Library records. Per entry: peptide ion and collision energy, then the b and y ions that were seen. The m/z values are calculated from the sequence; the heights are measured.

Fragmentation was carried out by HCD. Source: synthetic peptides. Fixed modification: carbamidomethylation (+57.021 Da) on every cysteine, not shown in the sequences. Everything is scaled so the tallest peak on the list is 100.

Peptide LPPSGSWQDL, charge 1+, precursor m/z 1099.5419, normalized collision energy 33
211.144	17	b2
308.197	3	b3
375.187	3	y3
395.229	3	b4
452.250	2	b5
539.282	4	b6
561.267	2	y4
705.320	2	y6
725.362	6	b7
792.352	2	y7
853.420	6	b8
889.405	25	y8
968.447	10	b9
986.458	100	y9

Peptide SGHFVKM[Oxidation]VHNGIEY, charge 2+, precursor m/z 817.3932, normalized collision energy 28
282.120	63	b3
429.188	47	b4
520.261	11	b9(2+)
528.257	42	b5
577.282	26	b10(2+)
605.793	47	b11(2+)
656.352	5	b6
662.335	79	b12(2+)
726.856	100	b13(2+)
732.331	21	y6
745.366	37	y12(2+)
902.455	11	b8
978.435	11	y8
1039.514	21	b9
1106.530	21	y9
1205.598	16	y10
1352.667	16	y11

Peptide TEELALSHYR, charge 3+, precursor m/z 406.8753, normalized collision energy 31
175.119	22	y1
231.098	39	b2
238.124	14	y3(2+)
281.640	20	y4(2+)
338.182	46	y2
360.140	5	b3
373.701	28	y6(2+)
430.243	11	y7(2+)
475.241	29	y3
494.764	2	y8(2+)
544.261	6	b5
559.285	1	y9(2+)
562.273	100	y4
657.345	3	b6
675.357	54	y5
746.394	71	y6
859.478	12	y7

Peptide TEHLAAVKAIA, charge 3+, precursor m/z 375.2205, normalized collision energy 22
203.139	10	y2
231.098	10	b2
241.124	9	b4(2+)
251.173	9	y5(2+)
274.176	3	y3
276.642	41	b5(2+)
286.692	11	y6(2+)
312.161	9	b6(2+)
322.211	3	y7(2+)
361.695	2	b7(2+)
368.156	67	b3
378.753	2	y8(2+)
402.271	72	y4
425.743	11	b8(2+)
447.282	32	y9(2+)
461.261	100	b9(2+)
481.241	45	b4
501.340	70	y5
511.803	75	y10(2+)
517.803	53	b10(2+)
552.278	54	b5
572.377	79	y6
623.315	55	b6
643.414	23	y7
722.383	41	b7
756.498	8	y8
850.478	7	b8
921.515	12	b9

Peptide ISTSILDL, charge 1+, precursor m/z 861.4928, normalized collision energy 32
201.123	71	b2
247.129	26	y2
302.171	37	b3
389.203	100	b4
502.287	57	b5
730.398	20	b7

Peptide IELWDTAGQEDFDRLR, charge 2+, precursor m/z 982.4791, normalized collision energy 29
243.134	11	b2
444.304	22	y3
654.321	100	y11(2+)
706.399	22	y5
861.416	44	y14(2+)